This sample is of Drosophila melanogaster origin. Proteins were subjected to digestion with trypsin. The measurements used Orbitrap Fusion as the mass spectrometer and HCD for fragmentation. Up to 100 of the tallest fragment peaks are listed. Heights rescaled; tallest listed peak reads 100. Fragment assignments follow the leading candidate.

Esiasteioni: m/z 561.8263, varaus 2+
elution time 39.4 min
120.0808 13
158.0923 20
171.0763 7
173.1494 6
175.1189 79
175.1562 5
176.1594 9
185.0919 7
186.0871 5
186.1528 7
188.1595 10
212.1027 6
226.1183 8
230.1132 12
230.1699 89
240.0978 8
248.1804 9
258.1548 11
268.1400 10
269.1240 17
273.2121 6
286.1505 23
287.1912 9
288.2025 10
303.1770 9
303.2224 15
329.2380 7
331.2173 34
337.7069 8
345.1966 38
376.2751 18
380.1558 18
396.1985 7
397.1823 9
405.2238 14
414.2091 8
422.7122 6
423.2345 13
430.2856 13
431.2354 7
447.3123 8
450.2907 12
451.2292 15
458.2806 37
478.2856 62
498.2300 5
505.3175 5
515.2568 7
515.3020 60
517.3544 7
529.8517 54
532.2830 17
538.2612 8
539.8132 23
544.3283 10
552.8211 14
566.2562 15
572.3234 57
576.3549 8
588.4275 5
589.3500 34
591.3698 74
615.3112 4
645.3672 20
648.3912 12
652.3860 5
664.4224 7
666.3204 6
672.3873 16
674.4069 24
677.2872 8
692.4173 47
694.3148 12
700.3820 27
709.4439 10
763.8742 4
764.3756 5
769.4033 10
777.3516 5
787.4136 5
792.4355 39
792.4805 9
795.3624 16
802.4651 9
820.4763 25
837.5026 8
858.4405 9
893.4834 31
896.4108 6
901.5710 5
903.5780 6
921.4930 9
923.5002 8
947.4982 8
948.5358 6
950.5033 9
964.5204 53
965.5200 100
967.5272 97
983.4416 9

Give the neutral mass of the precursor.
1121.638 Da, obtained as 2 × (m/z − 1.00728).

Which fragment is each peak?
175.1189: y1 +R | 303.1770: y2 +Q | 431.2354: y3 +Q | 532.2830: y4 +T | 645.3672: y5 +L | 792.4355: y6 +F | 331.2173: b1 +(tmt)-T | 478.2856: b2 +F | 591.3698: b3 +L | 692.4173: b4 +T | 820.4763: b5 +Q | 948.5358: b6 +Q | 158.0923: y1-17 | 286.1505: y2-17 | 414.2091: y3-17 | 515.2568: y4-17 | 674.4069: b4-18 | 802.4651: b5-18 | 303.2224: a1 | 450.2907: a2 | 664.4224: a4 | 792.4805: a5 | 552.8211: prec-18^2+ | 120.0808: immonium F | 230.1699: cleaved tag

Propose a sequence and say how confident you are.
(tmt)-TFLTQQR (0.99)

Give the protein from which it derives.
LD40944p (anon-WO0140519.201, Q7K4G8), residues 510 to 516.

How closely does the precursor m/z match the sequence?
The mass error is -1.4 ppm, as the calculated m/z is 561.8271.